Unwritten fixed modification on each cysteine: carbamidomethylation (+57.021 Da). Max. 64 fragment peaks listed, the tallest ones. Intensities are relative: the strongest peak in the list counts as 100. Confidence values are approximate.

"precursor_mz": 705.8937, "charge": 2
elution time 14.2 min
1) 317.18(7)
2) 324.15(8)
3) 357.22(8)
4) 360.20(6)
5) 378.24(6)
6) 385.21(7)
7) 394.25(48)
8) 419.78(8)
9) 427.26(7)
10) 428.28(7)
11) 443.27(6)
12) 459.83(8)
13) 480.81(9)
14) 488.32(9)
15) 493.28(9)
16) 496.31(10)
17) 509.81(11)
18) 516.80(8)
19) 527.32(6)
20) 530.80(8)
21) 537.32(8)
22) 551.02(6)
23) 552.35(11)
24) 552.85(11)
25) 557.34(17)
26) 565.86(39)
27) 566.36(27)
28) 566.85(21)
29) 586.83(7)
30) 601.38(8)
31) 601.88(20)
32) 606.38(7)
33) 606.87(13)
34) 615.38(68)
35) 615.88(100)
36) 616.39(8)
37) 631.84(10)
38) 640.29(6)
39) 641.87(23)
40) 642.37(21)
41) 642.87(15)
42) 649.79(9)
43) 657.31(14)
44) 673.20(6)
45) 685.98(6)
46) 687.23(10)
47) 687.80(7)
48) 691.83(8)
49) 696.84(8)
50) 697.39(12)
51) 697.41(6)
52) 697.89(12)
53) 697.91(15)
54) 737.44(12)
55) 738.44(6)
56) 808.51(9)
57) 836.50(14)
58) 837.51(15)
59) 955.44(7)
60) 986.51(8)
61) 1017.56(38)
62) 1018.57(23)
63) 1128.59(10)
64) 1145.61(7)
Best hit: KHQPGGGKVQIVY, confident, 98%
PTMs: none; Molecular formula: C64H103N19O17; Monoisotopic mass: 1409.7779 Da; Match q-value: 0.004
Explained peaks:
615.38,b12++
394.25,y3 or b3
565.86,b11++
1017.56,y10
1018.57,y10 isotope
641.87,y12++
1128.59,y11-NH3
696.84,precursor-H2O++
1145.61,y11

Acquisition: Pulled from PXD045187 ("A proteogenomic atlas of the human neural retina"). This one is from Homo sapiens. Retina homogenised, reduced/alkylated, in-solution digestion with trypsin, chymotrypsin or LysC+AspN; Evosep One C18 (30 samples/day), timsTOF Pro 2, positive mode dda-PASEF. Recorded for this sample: material: neural retina; clinical group: healthy (no visual impairment). Proteolysis: chymotrypsin. Data acquired on timsTOF Pro 2. Fragment masses are of low resolution, good to about 0.5 m/z.